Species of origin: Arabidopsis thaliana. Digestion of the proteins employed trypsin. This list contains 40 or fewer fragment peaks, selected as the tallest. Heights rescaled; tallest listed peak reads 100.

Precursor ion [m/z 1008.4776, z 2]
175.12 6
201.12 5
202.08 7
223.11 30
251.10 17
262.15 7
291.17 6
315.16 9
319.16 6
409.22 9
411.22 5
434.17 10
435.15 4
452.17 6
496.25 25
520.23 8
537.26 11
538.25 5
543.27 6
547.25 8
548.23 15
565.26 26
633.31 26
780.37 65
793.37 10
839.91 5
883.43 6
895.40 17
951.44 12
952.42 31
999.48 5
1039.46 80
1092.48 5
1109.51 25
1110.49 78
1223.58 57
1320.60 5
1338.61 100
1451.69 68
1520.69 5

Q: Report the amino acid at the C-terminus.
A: R, that is, arginine.

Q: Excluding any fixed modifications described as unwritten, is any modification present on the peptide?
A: Yes - deamidation on N12.

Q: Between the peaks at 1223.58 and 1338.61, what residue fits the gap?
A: That is a gap of 115.03, so it matches aspartate (D) (residue mass 115.03).

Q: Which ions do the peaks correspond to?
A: 175.12: y1 +R | 262.15: y2 +S | 409.22: y3 +F | 496.25: y4 +S | 633.31: y5 +H | 780.37: y6 +F | 895.40: y7 +N(+0.98) | 952.42: y8 +G | 1039.46: y9 +S | 520.23: y9++ | 1110.49: y10 +A | 1223.58: y11 +L | 1338.61: y12 +D | 1451.69: y13 +L | 839.91: y15++ +NL | 883.43: y16++ +S | 251.10: b2 +SY | 452.17: b4 +SN | 565.26: b5 +L | 793.37: b7 +LD | 1520.69: b14 | 1092.48: y10-H2O | 1320.60: y12-H2O | 434.17: b4-H2O | 435.15: b4-NH3 | 547.25: b5-H2O | 548.23: b5-NH3 | 223.11: a2 | 537.26: a5 | 999.48: parent-H2O++ | 202.08: int. SN | 315.16: int. SNL

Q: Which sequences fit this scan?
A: SYSNLLDLASGN(+0.98)FHSFSR
Probability correct: 99%
Not ruled out: none

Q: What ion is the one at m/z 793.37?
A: The peak at m/z 793.37 comes from b7, that is, the first 7 residues (SYSNLLD), charge 1+.

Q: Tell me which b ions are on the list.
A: b2, b4, b5, b7 and b14.